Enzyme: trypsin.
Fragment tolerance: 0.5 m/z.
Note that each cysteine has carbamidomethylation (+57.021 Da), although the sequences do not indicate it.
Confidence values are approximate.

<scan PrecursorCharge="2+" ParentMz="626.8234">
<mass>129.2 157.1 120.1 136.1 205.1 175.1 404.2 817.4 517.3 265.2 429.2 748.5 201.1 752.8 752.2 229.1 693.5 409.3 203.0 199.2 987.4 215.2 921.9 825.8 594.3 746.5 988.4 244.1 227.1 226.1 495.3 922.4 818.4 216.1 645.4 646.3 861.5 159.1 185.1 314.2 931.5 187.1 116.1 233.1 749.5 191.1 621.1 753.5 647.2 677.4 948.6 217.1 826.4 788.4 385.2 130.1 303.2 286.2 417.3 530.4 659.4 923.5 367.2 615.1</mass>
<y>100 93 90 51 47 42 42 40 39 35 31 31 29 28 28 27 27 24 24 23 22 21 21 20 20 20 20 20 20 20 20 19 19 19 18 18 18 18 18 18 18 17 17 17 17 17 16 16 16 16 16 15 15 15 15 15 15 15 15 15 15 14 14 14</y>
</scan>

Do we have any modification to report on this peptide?
Yes. To be listed: methylation on E5.

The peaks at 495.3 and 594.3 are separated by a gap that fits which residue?
It works out to 99.0, which fits valine (V) (residue mass 99.1).

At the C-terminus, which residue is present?
The residue is lysine (K).

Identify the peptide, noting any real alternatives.
LDTSE(me)VVFNSK, strong, 90%

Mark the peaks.
immonium F = 120.1 | y1-H2O = 129.2 | a2 = 201.1 | b2 = 229.1 | b4 = 417.3 | y4 = 495.3 | y5 = 594.3 | b6 = 659.4 | y6 = 693.5

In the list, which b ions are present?
b2, b4 and b6.

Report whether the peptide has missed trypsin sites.
No missed sites.

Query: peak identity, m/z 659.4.
The ion b6 gives the peak at m/z 659.4; it corresponds to the first 6 residues (LDTSEV), charge 1+.